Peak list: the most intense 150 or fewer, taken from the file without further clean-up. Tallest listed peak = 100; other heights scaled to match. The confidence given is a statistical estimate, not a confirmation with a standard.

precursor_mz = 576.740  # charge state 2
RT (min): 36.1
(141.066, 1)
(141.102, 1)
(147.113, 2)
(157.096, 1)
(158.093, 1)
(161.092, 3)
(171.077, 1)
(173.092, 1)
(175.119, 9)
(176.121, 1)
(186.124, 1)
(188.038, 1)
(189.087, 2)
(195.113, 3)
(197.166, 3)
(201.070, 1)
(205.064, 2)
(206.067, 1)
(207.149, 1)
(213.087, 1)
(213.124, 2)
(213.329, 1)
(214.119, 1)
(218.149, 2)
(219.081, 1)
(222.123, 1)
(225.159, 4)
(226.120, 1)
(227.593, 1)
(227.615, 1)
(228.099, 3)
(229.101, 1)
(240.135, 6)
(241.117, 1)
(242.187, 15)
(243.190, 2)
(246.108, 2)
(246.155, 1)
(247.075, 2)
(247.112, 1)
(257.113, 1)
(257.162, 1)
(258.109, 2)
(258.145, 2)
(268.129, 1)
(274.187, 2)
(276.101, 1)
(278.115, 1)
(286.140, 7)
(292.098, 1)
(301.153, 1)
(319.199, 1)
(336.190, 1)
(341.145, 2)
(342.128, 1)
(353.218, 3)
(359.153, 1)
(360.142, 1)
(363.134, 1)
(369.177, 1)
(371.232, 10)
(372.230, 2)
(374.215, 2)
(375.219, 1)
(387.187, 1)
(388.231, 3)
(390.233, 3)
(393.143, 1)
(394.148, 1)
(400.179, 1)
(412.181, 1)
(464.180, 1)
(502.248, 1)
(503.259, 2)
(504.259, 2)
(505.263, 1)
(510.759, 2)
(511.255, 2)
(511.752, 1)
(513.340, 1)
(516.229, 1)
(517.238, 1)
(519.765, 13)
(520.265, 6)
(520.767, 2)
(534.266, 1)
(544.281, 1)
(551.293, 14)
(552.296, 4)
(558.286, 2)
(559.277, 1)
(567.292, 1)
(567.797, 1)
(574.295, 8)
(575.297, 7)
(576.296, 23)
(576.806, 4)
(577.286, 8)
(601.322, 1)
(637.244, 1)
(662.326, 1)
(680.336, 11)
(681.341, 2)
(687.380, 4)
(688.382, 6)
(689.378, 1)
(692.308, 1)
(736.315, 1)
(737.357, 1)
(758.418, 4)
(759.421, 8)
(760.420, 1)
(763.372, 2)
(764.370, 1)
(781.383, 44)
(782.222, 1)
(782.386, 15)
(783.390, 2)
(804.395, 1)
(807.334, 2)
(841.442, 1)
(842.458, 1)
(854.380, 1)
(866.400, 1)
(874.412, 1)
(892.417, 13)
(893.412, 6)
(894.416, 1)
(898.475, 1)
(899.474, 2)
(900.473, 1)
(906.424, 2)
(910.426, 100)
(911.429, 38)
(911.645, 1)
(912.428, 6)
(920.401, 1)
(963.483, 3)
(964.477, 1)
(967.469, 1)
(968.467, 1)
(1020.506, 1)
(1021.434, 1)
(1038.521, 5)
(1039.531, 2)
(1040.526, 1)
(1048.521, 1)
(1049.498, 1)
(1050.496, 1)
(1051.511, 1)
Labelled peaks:
258.145 → y2-H2O
147.113 → y1
247.075 → b2
807.334 → y7
219.081 → a2
1021.434 → y9
692.308 → y6
Potential peptides:
- MDVDEDTAEK [90%]
Modifications: none; Chemical formula: C45H73N11O22S; Matched intensity: 2%; Cleavages seen: 5 of 9; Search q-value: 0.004; From protein: 3-keto-steroid reductase/17-beta-hydroxysteroid dehydrogenase 7 (Hsd17b7, Q62904); Organism: Rattus norvegicus
Probably co-isolated: LKETEYNVR/2 at m/z 576.31, with y1 175.119, b2 242.187, y2 274.187, y3 388.231, y4 551.293, b5 601.322, y5 680.336, y6 781.383, y7 910.426, y8 1038.521

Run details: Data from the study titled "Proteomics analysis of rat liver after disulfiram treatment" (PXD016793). Organism of origin: Rattus norvegicus. Sample conditions: strain: Sprague-Dawley; material: liver; treatment: disulfiram; dose: 100 mg/kg body weight; medium: standard diet; time: 12 weeks. Protease for the digest: trypsin. The instrument was Q Exactive, and the fragmentation method was HCD.